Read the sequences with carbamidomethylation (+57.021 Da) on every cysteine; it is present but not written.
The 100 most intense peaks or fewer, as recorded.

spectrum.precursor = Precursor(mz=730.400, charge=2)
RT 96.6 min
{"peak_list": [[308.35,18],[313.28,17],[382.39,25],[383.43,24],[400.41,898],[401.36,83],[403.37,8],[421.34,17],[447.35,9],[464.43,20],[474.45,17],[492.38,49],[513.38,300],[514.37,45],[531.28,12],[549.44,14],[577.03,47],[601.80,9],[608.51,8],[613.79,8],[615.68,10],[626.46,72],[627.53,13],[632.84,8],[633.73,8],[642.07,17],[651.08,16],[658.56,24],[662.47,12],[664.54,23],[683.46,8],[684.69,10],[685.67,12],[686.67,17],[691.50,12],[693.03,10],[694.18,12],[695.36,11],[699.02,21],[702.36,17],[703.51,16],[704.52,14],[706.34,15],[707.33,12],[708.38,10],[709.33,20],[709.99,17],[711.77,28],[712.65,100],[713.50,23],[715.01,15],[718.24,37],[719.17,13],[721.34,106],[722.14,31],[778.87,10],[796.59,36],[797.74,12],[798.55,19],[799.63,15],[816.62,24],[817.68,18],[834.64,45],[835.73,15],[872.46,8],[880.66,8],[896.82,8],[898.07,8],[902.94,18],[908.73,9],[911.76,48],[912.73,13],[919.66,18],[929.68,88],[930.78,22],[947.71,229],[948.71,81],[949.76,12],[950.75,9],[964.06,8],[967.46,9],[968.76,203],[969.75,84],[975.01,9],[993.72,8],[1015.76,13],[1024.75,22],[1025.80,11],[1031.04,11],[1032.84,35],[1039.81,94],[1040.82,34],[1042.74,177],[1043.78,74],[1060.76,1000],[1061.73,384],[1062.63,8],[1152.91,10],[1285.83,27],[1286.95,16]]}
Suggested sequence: SGYLAGDK(ac)LLPQR (0.90)
Mods: acetylation on K8 | Formula: C65H106N18O20 | Calculated monoisotopic mass: 1458.7831 Da | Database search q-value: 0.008 | Protein's organism: Homo sapiens
Peak identities: y3 (400.41) | y4 (513.38) | y5 (626.46) | y6 (796.59) | y7 (911.76) | y8 (968.76) | y9 (1039.81) | y10++ (577.03) | y11++ (658.56) | b5 (492.38) | b7 (664.54) | b8 (834.64) | b9 (947.71) | b10 (1060.76) | b12 (1285.83) | y3-H2O (382.39) | b8-H2O (816.62) | b9-H2O (929.68) | b10-H2O (1042.74) | a5 (464.43) | a10 (1032.84) | parent-H2O++ (721.34) | y3 M+1 (401.36) | y4 M+1 (514.37) | y5 M+1 (627.53) | y6 M+1 (797.74) | b8 M+1 (835.73) | y7 M+1 (912.73) | b9-H2O M+1 (930.78) | b9 M+1 (948.71) | y8 M+1 (969.75) | y9 M+1 (1040.82) | b10 M+1 (1061.73) | b12 M+1 (1286.95)

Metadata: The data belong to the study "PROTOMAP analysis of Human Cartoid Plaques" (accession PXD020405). The sample material stems from Homo sapiens. Conditions of this sample: material: carotid atherosclerotic plaque tissue; clinical group: carotid atherosclerosis; method: SDS-PAGE in-gel tryptic digest, label-free LC-MS/MS; fraction: gel band 7. The peptides result from digestion with trypsin. Dissociation method: CID. Low-resolution MS/MS; allow 0.5 m/z on fragment masses.